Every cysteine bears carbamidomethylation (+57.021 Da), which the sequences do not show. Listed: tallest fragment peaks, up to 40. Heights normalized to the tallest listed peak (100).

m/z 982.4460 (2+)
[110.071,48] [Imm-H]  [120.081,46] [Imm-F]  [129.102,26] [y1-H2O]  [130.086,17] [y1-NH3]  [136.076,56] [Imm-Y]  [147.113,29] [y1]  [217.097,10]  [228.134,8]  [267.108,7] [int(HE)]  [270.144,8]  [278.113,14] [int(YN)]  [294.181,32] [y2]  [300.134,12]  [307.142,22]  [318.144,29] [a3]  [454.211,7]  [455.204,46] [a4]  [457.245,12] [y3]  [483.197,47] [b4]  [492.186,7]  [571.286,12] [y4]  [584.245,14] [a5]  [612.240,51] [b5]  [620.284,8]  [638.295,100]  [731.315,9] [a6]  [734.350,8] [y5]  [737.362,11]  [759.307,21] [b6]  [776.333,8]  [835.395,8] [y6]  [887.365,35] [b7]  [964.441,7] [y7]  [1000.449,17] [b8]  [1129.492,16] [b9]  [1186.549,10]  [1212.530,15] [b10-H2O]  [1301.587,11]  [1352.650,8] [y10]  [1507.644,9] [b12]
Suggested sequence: [Gln->pyro-Glu]-QSFHEFQLETYNYFK 99%
Modifications: cyclisation to pyroglutamate on the N-terminus
Formula: C94H122N20O27
Backbone bonds with an ion: 11 of 14
Protein: unspecific monooxygenase (A0A5Q0TYS2)
Organism: Spodoptera frugiperda

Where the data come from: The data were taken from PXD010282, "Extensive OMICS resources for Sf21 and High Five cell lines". Species listed for the study: Spodoptera frugiperda and Trichoplusia ni. Sample details: strain: Sf21; material: cells; extract: tryptic peptides, high pH reversed-phase prefractionated; method: MaxQuant Andromeda peak list, HCD FTMS. Protein digestion was performed with trypsin. Charge deconvolution was applied to those fragments whose charge was readable.